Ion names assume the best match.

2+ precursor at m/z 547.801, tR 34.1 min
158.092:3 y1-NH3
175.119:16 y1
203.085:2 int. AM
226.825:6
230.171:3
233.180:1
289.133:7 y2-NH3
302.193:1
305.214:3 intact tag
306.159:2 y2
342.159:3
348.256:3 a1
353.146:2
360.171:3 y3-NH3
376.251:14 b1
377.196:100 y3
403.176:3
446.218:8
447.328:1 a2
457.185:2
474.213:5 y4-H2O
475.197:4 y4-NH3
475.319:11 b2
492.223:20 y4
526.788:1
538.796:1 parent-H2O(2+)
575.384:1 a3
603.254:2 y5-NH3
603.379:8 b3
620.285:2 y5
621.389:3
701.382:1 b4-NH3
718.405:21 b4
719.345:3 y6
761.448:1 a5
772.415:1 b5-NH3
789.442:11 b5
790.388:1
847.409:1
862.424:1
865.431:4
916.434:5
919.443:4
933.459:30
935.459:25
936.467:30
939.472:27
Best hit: [TMTpro]-AVQN[Deamidated]AMR (secure)
Theoretical neutral mass: 1093.5875 Da
Bonds covered: 6 of 6
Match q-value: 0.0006
Precursor neutral mass: 1093.587 Da
Residues whose order the peaks leave open: none

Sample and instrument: Cleavage enzyme: trypsin. These spectra were measured on Orbitrap Fusion Lumos.